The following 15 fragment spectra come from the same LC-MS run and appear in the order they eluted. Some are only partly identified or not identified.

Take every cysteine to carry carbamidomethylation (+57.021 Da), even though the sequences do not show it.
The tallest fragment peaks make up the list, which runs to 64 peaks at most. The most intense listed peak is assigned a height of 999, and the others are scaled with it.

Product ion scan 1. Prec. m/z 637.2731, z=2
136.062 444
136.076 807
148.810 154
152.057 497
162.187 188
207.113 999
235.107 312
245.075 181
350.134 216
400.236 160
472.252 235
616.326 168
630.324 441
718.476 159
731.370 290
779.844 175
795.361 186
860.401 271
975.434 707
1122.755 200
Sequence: AYDETSADVM(+15.99)R - 90%
Order not fixed by the main ion series: A1-Y2, T5-R11
Peaks accounted for: 795.36 y7; 235.11 b2; 350.13 b3; 472.25 y4-64; 630.32 y6-64; 731.37 y7-64; 975.43 y9-64; 207.11 a2; 136.08 immonium Y

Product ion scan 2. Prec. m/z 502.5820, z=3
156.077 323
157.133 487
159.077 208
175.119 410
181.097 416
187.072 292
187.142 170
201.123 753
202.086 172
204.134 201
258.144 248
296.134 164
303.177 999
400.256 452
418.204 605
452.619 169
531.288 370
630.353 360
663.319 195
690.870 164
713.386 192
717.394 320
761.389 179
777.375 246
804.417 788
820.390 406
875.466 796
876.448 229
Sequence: YQTTHASSVIDAGR - 99%
Order not fixed by the main ion series: Y1-H5, A12-G13
Peaks accounted for: 175.12 y1; 303.18 y3; 418.20 y4; 531.29 y5; 630.35 y6; 717.39 y7; 804.42 y8; 875.47 y9; 663.32 y13-17(2+); 159.08 internal AS; 187.07 internal DA; 296.13 internal HAS

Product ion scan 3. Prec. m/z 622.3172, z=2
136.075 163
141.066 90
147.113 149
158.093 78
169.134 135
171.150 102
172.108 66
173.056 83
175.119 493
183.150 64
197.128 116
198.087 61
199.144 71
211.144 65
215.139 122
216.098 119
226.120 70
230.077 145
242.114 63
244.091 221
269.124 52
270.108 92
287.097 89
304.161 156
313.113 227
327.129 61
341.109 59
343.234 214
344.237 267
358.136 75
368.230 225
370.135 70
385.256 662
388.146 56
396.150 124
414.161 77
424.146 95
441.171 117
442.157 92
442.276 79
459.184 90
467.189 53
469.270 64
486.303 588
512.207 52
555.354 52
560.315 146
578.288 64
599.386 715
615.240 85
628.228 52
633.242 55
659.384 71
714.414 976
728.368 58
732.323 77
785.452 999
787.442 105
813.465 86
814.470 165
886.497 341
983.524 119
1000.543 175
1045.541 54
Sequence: AGDNTADITPLR - 99%
Order not fixed by the main ion series: A1-D3, P10-L11
Peaks accounted for: 175.12 y1; 385.26 y3; 486.30 y4; 599.39 y5; 714.41 y6; 785.45 y7; 886.50 y8; 1000.54 y9; 244.09 b3; 358.14 b4; 459.18 b5; 158.09 y1-17; 368.23 y3-17; 983.52 y9-17; 578.29 y11-17(2+); 341.11 b4-17; 441.17 b5-18; 442.16 b5-17; 512.21 b6-18; 628.23 b7-17; 216.10 a3; 173.06 internal GD; 183.15 internal PL-28; 197.13 internal IT-18; 211.14 internal PL; 215.14 internal IT; 230.08 internal DN; 287.10 internal GDN; 388.15 internal GDNT

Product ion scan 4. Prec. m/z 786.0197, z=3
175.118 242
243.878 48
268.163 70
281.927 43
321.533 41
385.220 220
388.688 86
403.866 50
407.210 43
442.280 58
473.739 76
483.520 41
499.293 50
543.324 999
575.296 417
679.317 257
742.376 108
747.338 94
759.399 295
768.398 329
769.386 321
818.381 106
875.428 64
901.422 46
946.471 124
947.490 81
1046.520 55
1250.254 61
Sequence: EANHAGVPVAVCGEM(+15.99)AGDPAMTR - 90%
Order not fixed by the main ion series: E1-V7, V11-M15, G17-D18, P19-A20, M21-T22
Peaks accounted for: 175.12 y1; 407.21 y3; 575.30 y5; 747.34 y7; 818.38 y8; 679.32 b7; 388.69 b8(2+); 875.43 b9; 946.47 b10; 473.74 b10(2+); 901.42 y9-64; 268.16 internal PVA

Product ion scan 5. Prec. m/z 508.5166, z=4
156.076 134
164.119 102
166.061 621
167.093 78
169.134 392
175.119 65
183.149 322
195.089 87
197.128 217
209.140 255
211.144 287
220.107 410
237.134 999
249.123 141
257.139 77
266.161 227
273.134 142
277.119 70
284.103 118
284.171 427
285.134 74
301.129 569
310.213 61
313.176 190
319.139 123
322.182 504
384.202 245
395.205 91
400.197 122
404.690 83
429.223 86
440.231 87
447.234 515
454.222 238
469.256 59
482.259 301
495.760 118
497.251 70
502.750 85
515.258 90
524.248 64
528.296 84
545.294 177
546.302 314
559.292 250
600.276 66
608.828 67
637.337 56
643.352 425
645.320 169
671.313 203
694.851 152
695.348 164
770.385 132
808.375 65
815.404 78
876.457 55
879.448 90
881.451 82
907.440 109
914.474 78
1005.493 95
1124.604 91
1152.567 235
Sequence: VHFESIGHPLVGDPVYHK - 99%
Order not fixed by the main ion series: V1-H2, E4-S5, H17-K18
Peaks accounted for: 284.17 y2; 447.23 y3; 546.30 y4; 643.35 y5; 322.18 y5(2+); 815.40 y7; 914.47 y8; 1124.60 y10; 440.23 y12(3+); 237.13 b2; 384.20 b3; 600.28 b5; 770.39 b7; 907.44 b8; 454.22 b8(2+); 502.75 b9(2+); 559.29 b10(2+); 608.83 b11(2+); 637.34 b12(2+); 694.85 b13(2+); 266.16 y2-18; 429.22 y3-18; 695.35 b6-18; 209.14 a2; 879.45 a8; 167.09 internal GH-28; 169.13 internal PV-28; 183.15 internal PL-28; 195.09 internal GH; 197.13 internal PV; 211.14 internal PL; 249.12 internal FE-28; 257.14 internal HF-28; 273.13 internal YH-28; 277.12 internal FE; 285.13 internal HF; 301.13 internal YH; 310.21 internal PLV; 395.21 internal SIGH; 400.20 internal VYH; 482.26 internal PLVGD; 497.25 internal PVYH

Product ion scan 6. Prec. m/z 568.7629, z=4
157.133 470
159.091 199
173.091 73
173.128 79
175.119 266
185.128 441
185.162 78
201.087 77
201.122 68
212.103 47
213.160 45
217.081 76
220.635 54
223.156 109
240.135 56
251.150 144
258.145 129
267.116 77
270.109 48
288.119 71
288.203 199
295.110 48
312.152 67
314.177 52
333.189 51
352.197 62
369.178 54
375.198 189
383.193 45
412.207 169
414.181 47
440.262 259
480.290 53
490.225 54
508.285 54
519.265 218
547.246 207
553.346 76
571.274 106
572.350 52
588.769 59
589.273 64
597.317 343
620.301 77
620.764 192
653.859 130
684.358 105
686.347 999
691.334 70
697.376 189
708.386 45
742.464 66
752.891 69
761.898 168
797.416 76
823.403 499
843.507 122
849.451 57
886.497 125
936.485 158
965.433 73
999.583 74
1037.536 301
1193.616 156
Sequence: DRFM(+15.99)LHYNM(+15.99)PPFATGETGR - 90%
Order not fixed by the main ion series: D1-Y7, P10-F12, T14-E16, T17-G18
Peaks accounted for: 175.12 y1; 333.19 y3; 620.30 y6; 691.33 y7; 490.23 b7(2+); 547.25 b8(2+); 620.76 b9(2+); 414.18 b9(3+)

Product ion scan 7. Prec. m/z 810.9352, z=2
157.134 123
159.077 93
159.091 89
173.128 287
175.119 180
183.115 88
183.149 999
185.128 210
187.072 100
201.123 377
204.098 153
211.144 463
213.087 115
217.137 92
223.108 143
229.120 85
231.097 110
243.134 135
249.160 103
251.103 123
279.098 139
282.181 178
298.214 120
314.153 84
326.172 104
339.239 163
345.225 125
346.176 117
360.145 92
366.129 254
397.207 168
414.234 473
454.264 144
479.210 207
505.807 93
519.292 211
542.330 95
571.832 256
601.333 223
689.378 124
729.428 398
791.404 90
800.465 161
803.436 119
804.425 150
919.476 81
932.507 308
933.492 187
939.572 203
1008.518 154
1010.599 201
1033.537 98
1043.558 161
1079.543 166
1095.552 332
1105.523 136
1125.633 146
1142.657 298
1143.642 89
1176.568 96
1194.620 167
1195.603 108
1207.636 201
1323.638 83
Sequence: ALLEVSGGVNYETIR - 90%
Order not fixed by the main ion series: A1-L2, G7-I14
Peaks accounted for: 175.12 y1; 1008.52 y9; 1095.55 y10; 1194.62 y11; 1323.64 y12; 185.13 b2; 298.21 b3; 933.49 y8-18; 157.13 a2

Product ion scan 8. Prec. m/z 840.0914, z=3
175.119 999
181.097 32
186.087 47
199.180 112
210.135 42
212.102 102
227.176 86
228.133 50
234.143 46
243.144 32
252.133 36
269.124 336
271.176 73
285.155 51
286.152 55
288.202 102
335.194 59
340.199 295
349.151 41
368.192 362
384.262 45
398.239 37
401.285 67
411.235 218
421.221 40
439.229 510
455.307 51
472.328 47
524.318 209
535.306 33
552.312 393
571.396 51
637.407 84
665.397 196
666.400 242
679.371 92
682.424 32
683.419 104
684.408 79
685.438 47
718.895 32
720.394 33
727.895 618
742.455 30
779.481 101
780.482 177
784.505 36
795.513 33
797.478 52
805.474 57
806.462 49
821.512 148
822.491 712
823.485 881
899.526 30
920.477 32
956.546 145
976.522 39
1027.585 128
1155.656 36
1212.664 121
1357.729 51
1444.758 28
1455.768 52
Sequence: ANPTALNYASAGTGSVSHVSMELLK - 60%
Peaks accounted for: 720.39 y6; 1444.76 y14; 186.09 b2

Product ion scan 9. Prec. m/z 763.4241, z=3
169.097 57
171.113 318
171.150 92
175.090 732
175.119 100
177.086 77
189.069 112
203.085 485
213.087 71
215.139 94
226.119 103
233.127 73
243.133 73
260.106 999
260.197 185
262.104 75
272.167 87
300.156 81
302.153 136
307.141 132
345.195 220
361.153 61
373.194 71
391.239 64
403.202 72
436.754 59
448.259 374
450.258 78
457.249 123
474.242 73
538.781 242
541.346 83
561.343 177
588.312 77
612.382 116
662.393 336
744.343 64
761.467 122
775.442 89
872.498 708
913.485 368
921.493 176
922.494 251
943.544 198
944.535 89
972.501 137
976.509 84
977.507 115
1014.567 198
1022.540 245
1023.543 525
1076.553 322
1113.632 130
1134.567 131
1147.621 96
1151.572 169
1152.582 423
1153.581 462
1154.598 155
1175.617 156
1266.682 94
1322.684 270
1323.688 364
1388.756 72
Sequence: VVFRPDAQYVVAAPYAGIVPR - 99%
Order not fixed by the main ion series: V1-Q8, G17-V19
Peaks accounted for: 175.12 y1; 272.17 y2; 541.35 y5; 612.38 y6; 775.44 y7; 872.50 y8; 436.75 y8(2+); 943.54 y9; 1014.57 y10; 1113.63 y11; 913.49 b8; 457.25 b8(2+); 1076.55 b9; 538.78 b9(2+); 1175.62 b10; 588.31 b10(2+); 171.15 a2; 1147.62 a10

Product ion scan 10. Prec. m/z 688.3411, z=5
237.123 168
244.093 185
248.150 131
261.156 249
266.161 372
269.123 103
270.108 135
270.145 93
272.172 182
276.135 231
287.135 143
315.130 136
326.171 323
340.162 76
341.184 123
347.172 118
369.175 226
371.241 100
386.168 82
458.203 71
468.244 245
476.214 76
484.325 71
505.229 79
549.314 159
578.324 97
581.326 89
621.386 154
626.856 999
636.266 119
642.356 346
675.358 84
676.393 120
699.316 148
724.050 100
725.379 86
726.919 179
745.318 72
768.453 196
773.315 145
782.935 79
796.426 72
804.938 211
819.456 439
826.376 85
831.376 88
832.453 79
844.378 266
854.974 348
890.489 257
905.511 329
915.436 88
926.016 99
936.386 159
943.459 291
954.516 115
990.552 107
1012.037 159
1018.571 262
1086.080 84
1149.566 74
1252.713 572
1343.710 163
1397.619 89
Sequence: HKPGLVVHTAGWPLDPATYGGSFLYHMEDNK - 90%
Order not fixed by the main ion series: H1-K2, P3-G11, P13-D15, P16-A17, T18-Y19, G20-L24, E28-D29, N30-K31
Peaks accounted for: 261.16 y2; 505.23 y4; 636.27 y5; 773.32 y6; 936.39 y7; 1397.62 y12; 699.32 y12(2+); 831.38 y14(2+); 266.16 b2; 549.31 b11(2+); 642.36 b12(2+); 804.94 b15(2+); 248.15 b2-18; 796.43 b15-17(2+); 1012.04 b19-18(2+); 270.15 internal PAT; 326.17 internal PLD

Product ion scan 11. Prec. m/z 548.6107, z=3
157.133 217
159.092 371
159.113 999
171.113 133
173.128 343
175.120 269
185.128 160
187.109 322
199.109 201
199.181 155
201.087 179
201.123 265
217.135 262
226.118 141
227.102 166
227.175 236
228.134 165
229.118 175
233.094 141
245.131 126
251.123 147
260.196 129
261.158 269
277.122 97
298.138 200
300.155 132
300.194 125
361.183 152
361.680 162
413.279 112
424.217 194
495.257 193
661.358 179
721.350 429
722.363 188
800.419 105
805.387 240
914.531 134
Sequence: SVIIMFMTPEAYNK - 99%
Order not fixed by the main ion series: S1-V2, M5-T8, P9-E10, N13-K14
Peaks accounted for: 261.16 y2; 424.22 y3; 495.26 y4; 721.35 y6; 361.18 y6(2+); 187.11 b2; 300.19 b3; 413.28 b4; 805.39 y7-17; 159.11 a2

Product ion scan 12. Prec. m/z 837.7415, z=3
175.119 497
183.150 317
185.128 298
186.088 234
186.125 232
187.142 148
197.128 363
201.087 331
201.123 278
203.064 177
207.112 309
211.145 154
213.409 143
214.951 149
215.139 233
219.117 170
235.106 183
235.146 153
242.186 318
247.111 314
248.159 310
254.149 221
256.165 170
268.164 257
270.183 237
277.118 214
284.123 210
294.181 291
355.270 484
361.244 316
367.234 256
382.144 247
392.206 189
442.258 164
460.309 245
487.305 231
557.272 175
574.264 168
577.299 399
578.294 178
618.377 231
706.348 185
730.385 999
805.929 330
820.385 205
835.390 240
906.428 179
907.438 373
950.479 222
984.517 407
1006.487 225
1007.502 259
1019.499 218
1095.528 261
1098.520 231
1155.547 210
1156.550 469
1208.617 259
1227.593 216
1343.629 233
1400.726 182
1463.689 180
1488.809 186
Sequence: YAM(+15.99)VVDDGVVTHLFIEEPGEFK - 90%
Order not fixed by the main ion series: Y1-A2, V4-H12, F14-I15, P18-E20, F21-K22
Peaks accounted for: 294.18 y2; 577.30 y5; 706.35 y6; 835.39 y7; 1095.53 y9; 1208.62 y10; 235.11 b2; 382.14 b3; 1007.50 b18-18(2+); 207.11 a2

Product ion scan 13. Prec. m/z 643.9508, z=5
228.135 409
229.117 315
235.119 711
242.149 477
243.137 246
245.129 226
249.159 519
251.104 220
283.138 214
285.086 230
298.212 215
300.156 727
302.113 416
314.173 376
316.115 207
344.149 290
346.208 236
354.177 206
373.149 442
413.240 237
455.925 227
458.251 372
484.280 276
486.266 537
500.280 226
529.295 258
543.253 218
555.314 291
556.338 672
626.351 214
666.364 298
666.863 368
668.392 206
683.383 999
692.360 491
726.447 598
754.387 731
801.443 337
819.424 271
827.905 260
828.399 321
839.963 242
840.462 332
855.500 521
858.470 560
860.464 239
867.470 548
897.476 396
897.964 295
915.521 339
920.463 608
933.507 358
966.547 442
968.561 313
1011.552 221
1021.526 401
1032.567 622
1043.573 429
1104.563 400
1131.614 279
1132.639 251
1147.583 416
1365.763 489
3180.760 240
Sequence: LAEIAGLALDDINLDAEIPHVVIQPHPWR - 90%
Order not fixed by the main ion series: L1-E3, I4-G6, A8-L14, A16-I18, P19-V21, I23-Q24, P25-H26, P27-R29
Peaks accounted for: 458.25 y3; 692.36 y5; 933.51 y7; 1032.57 y8; 1365.76 y11; 683.38 y11(2+); 455.93 y11(3+); 839.96 y14(2+); 897.48 y15(2+); 314.17 b3; 555.31 b6; 668.39 b7; 626.35 y10-17(2+); 242.15 internal IAG; 298.21 internal LAL; 300.16 internal ALD; 316.12 internal DAE; 413.24 internal LALD; 840.46 y14(2+) isotope

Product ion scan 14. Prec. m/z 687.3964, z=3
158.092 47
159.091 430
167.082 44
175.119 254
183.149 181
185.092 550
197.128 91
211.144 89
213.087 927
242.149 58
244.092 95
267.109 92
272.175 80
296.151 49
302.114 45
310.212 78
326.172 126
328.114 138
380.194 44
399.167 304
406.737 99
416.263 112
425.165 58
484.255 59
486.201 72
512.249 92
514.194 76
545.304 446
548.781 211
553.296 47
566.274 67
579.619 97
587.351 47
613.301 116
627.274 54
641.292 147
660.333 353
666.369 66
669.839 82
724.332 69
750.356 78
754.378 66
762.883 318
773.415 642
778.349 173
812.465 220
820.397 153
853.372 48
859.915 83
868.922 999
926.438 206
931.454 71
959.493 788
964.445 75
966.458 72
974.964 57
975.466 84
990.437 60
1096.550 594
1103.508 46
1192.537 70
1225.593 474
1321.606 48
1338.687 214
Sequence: DQPVILQLLDLPQAQAAVK - 90%
Order not fixed by the main ion series: D1-Q2, P3-I5, Q7-L11, P12-Q13, A14-K19
Peaks accounted for: 587.35 y6; 812.47 y8; 406.74 y8(2+); 244.09 b2; 553.30 b5; 666.37 b6

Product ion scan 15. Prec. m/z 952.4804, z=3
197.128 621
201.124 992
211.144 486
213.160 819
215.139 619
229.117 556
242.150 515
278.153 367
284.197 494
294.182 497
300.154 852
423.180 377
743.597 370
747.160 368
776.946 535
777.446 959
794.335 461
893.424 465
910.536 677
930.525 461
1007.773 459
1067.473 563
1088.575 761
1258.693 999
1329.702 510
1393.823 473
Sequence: LVAEYDSM(+15.99)YNTPPTYAIYIAGLVFK - 90%
Order not fixed by the main ion series: L1-V2, E4-T11, P12-I17, Y18-L22, F24-K25
Peaks accounted for: 294.18 y2; 197.13 y3(2+); 910.54 y8; 776.95 y14(2+); 213.16 b2; 284.20 b3; 242.15 internal IAG; 300.15 internal VAE; 777.45 y14(2+) isotope

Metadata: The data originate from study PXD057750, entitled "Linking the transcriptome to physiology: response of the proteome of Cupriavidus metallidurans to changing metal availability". The sample was obtained from Cupriavidus metallidurans CH34. The sample: medium: Tris-buffered mineral salt medium with sodium gluconate. The peptides come from proteins digested with trypsin. Run on Orbitrap Exploris 480, fragmented with HCD.